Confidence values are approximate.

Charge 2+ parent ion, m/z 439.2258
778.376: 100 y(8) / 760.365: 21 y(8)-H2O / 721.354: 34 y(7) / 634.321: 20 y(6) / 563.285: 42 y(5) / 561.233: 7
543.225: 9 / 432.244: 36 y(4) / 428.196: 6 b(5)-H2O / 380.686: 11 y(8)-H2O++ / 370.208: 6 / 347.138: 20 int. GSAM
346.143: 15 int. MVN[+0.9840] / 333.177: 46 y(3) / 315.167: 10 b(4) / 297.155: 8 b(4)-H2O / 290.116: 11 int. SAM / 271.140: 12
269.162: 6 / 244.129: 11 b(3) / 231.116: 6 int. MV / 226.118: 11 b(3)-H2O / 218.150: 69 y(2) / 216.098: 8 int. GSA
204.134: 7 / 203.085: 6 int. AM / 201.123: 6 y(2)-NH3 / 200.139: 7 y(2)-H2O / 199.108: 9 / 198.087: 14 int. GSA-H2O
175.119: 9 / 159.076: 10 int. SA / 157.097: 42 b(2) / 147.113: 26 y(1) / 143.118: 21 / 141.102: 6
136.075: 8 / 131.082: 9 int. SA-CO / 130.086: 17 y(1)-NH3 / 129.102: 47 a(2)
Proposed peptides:
1) VGSAMVN[+0.9840]AK - firm
PTMs: deamidation on N7; Elemental formula: C36H64N10O13S; Error: -0.5 ppm; Bonds covered: 8 of 8; Precursor neutral mass: 876.437 Da; Order not fixed by the main ion series: none

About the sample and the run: The sample was obtained from Homo sapiens. The sample: clinical group: histologically normal; time: adult; material: platelets; extract: SDS-PAGE gel protein fractionation; method: gel fractionation, LTQ Orbitrap Elite; fraction: 07. Digest: trypsin. Fragmentation method: HCD.